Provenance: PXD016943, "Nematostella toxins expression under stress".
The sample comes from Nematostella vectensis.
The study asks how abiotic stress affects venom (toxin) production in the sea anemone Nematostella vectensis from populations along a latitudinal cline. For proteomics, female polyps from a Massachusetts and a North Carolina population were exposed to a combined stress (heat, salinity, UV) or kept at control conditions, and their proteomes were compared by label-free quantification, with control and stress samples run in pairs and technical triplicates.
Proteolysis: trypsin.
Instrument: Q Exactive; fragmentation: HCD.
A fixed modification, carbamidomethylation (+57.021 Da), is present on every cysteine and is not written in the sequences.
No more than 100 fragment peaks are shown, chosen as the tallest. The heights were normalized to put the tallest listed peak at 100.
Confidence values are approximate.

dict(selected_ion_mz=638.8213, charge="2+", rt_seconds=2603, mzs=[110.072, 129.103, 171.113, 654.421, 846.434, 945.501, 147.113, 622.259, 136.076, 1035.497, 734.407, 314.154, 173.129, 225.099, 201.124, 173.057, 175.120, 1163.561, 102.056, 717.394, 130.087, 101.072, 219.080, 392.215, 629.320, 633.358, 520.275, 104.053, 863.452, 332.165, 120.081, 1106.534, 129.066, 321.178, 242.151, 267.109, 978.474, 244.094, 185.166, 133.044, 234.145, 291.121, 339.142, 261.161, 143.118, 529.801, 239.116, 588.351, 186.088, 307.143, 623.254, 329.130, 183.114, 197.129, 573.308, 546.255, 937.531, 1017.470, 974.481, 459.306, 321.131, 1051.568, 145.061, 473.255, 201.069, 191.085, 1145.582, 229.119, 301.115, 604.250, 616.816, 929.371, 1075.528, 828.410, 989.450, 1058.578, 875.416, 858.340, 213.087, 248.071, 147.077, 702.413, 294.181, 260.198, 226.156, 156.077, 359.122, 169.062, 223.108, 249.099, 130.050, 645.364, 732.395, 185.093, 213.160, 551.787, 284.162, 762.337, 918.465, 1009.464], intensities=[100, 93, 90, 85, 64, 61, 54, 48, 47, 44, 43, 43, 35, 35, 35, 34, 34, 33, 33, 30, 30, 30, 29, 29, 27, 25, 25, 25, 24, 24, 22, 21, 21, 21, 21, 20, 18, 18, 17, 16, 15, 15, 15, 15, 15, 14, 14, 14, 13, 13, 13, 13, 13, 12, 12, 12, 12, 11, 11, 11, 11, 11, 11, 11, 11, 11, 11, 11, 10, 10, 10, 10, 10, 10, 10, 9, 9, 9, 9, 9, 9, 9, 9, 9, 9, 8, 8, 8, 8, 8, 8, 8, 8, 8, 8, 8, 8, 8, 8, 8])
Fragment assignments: 101.07 is imm(Q), 102.06 is imm(E), 129.10 is y1-H2O, 130.09 is y1-NH3, 143.12 is a2, 147.11 is y1, 171.11 is b2, 186.09 is int(GAG), 234.15 is y2, 242.15 is b3, 244.09 is int(AGD), 301.12 is int(GAGD), 321.18 is y3, 392.22 is y4, 520.28 is y5, 633.36 is y6, 734.41 is y7, 863.45 is y8, 978.47 is y9, 1035.50 is y10, 1106.53 is y11, 1163.56 is y12
Best hit: LGAGDETLQASSK [0.90]
Formula: C52H89N15O22
Error: -2.0 ppm
Explained intensity: 33%
Bonds covered: 12 of 12
Source protein: TOG domain-containing protein (NEMVEDRAFT_v1g168356, A7SAH1)
Residues: 1277-1289
Observed mass: 1275.628 Da